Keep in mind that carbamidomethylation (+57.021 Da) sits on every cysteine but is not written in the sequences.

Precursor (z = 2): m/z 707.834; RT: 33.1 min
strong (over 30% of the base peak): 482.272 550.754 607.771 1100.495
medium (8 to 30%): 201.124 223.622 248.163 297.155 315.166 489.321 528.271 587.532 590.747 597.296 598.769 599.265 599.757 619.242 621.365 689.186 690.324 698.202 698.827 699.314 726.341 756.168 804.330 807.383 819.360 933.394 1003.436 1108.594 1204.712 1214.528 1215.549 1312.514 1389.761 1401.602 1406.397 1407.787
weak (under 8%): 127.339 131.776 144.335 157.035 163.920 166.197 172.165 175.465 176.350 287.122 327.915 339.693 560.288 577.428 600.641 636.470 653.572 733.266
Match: LSNPNYEDPHTK
Confidence: 99%
Also possible: n/a
Intensity explained: 56%
Bond coverage: 7 of 11
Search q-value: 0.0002
From protein: Pre-mRNA-splicing factor brr2 (brr2, Q9UT24)
Observed mass: 1413.653 Da
Ions assigned:
| m/z | ion |
|---|---|
| 201.12 | b2 |
| 248.16 | y2 |
| 297.16 | b3-H2O |
| 315.17 | b3 |
| 482.27 | y4 |
| 550.75 | y9++ |
| 597.30 | y5 |
| 598.77 | y10-H2O++ |
| 599.27 | y10-NH3++ |
| 607.77 | y10++ |
| 698.83 | precursor-H2O++ |
| 699.31 | precursor-NH3++ |
| 726.34 | y6 |
| 933.39 | b8 |
| 1003.44 | y8 |
| 1100.50 | y9 |
| 1214.53 | y10 |

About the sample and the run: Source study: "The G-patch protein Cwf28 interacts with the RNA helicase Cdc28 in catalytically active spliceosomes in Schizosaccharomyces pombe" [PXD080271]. organism=Schizosaccharomyces pombe. The sample: strain: h- cwf28-TAP::KanMX4; genotype: Cwf28 C-terminally TAP-tagged; material: tandem affinity purification eluate from cells; treatment: bait: Cwf28-TAP; medium: YE + 5S, 32 °C; extract: tandem affinity purification, tryptic digest. Proteins were cut into peptides with trypsin. Instrument used: LTQ Orbitrap Elite. Fragmentation used: HCD.